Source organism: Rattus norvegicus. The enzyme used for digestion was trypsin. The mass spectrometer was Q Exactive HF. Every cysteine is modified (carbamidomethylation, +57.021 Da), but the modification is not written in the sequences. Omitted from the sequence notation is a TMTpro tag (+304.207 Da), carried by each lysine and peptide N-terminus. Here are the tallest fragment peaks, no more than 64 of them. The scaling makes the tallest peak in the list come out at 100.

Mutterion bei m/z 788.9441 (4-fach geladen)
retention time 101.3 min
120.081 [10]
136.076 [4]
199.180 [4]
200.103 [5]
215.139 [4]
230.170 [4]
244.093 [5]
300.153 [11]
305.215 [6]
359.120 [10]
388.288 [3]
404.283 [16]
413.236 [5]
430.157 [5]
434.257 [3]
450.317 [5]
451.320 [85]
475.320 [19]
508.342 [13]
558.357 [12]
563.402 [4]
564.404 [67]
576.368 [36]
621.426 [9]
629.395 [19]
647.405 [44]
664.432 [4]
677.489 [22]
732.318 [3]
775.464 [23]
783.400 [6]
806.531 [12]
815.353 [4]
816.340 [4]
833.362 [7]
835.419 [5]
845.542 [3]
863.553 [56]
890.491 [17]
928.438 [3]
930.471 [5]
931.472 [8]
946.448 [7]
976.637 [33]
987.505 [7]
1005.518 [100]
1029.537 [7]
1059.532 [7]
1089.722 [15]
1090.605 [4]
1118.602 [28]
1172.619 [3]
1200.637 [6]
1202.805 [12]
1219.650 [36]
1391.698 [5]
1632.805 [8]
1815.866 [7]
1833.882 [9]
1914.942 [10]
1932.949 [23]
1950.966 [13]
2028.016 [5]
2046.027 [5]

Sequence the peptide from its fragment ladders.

The precursor's neutral mass is 3151.747 Da, given m/z 788.9441 and charge 4+.

y ions: C-terminus first, starting mass water plus a proton (19.018):
y1 451.320: +432.302 = K(+304.21)
y2 564.404: +113.084 = L/I
y3 677.489: +113.085 = L/I
y4 806.531: +129.042 = E
y5 863.553: +57.022 = G
y6 976.637: +113.084 = L/I
y7 1089.722: +113.085 = L/I
y8 1202.805: +113.083 = L/I
From the last y ion to the whole peptide (MH+): 1949.95 = a gap that this step does not resolve

b ions in order from the N-terminus, measured from a proton (1.007):
b1 404.283: +403.276 = V with the terminal +304.21
b2 475.320: +71.037 = A
b3 576.368: +101.048 = T
b4 647.405: +71.037 = A
b5 775.464: +128.059 = Q
b6 890.491: +115.027 = D
b7 1005.518: +115.027 = D
b8 1118.602: +113.084 = L/I
b9 1219.650: +101.048 = T
b11 1391.698: +172.048 = a mass that would fit D + G
b? 1950.966: +559.268 = a gap that this step does not resolve

These steps get as far as VATAQDDLT[gap 172.048][gap 559.268]LLLGELLK, leaving the gaps open. I and L are not distinguished.

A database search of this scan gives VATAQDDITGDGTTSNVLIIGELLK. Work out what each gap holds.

GD accounts for the 172.048 gap (calc. 172.048).
GTTSNV accounts for the 559.268 gap (calc. 559.260).
Whole peptide: calculated 3151.747 Da, measured 3151.747.

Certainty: almost certain
Peaks accounted for: 200.103 [int AQ], 215.139 [int IT], 244.093 [int QD], 305.215 [intact tag], 359.120 [int QDD], 404.283 [b1], 430.157 [int AQDD], 451.320 [y1], 475.320 [b2], 558.357 [b3-H2O], 564.404 [y2], 576.368 [b3], 629.395 [b4-H2O], 647.405 [b4], 677.489 [y3], 775.464 [b5], 806.531 [y4], 845.542 [y5-H2O], 863.553 [y5], 890.491 [b6], 976.637 [y6], 987.505 [b7-H2O], 1005.518 [b7], 1089.722 [y7], 1090.605 [a8], 1118.602 [b8], 1202.805 [y8], 1219.650 [b9], 1391.698 [b11], 1632.805 [b14-H2O], 1833.882 [b16-H2O], 1932.949 [b17-H2O], 1950.966 [b17], 2046.027 [b18-H2O]